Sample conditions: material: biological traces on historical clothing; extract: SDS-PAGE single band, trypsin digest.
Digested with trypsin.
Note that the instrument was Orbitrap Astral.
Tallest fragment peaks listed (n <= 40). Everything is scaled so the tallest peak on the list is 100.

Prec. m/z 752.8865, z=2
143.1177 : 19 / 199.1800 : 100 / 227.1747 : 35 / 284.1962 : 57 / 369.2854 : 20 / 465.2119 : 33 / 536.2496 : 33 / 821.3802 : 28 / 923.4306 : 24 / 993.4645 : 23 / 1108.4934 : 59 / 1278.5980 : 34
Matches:
#1 IIGIDATDAVAC(cam)SAK (very strong, 99%)
Modified residues: carbamidomethylation on C12
Theoretical neutral mass: 1503.7603 Da
Precursor mass error: -1.2 ppm
Share of listed intensity explained: 87%
Backbone bonds with an ion: 7 of 14
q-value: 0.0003
Marked peaks: 199.1800 = a2, 227.1747 = b2, 284.1962 = b3, 465.2119 = y4, 536.2496 = y5, 821.3802 = y8, 993.4645 = y10, 1108.4934 = y11, 1278.5980 = y13